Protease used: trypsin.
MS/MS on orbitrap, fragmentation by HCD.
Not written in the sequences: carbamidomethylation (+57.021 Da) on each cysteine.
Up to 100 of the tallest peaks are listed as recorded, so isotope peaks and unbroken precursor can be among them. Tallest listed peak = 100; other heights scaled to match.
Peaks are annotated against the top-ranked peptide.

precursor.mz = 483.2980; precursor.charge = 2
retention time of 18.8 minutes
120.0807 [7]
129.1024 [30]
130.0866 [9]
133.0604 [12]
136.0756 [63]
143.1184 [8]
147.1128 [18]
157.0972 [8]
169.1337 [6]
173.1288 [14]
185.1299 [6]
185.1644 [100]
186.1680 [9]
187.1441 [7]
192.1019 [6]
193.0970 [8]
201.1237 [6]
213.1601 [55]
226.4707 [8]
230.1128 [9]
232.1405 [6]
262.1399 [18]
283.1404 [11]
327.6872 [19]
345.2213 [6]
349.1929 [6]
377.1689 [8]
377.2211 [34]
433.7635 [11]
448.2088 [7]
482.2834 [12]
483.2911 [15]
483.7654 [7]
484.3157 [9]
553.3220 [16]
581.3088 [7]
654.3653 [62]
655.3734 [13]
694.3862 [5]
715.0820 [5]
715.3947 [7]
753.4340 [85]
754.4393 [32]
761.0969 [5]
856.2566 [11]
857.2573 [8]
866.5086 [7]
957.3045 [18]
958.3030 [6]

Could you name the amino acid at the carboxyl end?
R = arginine.

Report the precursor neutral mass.
In daltons, 964.581, from (m/z − 1.00728) × 2.

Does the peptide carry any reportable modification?
Negative.

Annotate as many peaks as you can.
  232.1405 y2
  345.2213 y3
  553.3220 y5
  654.3653 y6
  327.6872 y6++
  753.4340 y7
  377.2211 y7++
  866.5086 y8
  433.7635 y8++
  213.1601 b2
  185.1644 a2
  173.1288 int(VT-CO)
  201.1237 int(VT)
  186.1680 a2 iso1
  655.3734 y6 iso1
  754.4393 y7 iso1

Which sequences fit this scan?
VIVTAHLGR
Match confidence: very high, 99%